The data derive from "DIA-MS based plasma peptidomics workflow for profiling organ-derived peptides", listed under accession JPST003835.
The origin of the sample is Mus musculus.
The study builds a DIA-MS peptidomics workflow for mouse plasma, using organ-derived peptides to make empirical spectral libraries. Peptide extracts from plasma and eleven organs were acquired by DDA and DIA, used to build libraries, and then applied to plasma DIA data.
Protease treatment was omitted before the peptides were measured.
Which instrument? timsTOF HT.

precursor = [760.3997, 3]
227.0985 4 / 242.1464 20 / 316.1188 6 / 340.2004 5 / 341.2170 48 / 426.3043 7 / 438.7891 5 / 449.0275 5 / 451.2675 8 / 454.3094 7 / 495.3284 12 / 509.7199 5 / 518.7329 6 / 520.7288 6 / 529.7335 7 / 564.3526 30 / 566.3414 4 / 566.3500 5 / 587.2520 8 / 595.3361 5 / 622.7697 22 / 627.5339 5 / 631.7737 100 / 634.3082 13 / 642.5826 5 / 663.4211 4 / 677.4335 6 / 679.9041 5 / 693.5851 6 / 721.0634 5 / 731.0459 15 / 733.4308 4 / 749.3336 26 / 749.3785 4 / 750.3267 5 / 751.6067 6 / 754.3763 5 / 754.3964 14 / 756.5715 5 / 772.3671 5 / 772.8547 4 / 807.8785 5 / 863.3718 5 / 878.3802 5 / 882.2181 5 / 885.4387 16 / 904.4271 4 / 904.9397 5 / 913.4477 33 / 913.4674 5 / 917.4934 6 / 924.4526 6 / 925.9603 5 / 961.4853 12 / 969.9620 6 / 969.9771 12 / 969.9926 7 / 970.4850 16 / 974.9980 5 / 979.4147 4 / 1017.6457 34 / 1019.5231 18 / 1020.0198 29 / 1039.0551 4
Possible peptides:
* LQVLGPKPALPEGTEDTAKEDA - 0.90
Formula: C99H163N25O36; Error: +3.5 ppm; From protein: Gelsolin (Gsn, P13020); Location: 269-290; Taxon: Mus musculus; Precursor neutral mass: 2278.177 Da
Fragment assignments: 242.1464 (b2+), 316.1188 (y3-H2O+), 341.2170 (b3+), 454.3094 (b4+), 509.7199 (y10-H2O++), 518.7329 (y10++), 622.7697 (y12-H2O++), 631.7737 (y12++), 634.3082 (y6+), 749.3336 (y7+), 754.3964 (parent-H2O+++), 772.3671 (y15++), 878.3802 (y8+), 904.4271 (y18-H2O++), 904.9397 (y18-NH3++), 913.4477 (y18++), 961.4853 (y19-NH3++), 969.9926 (y19++), 979.4147 (y9+), 1017.6457 (b10+), 1019.5231 (y20++), 1020.0198 (y20++ isotope)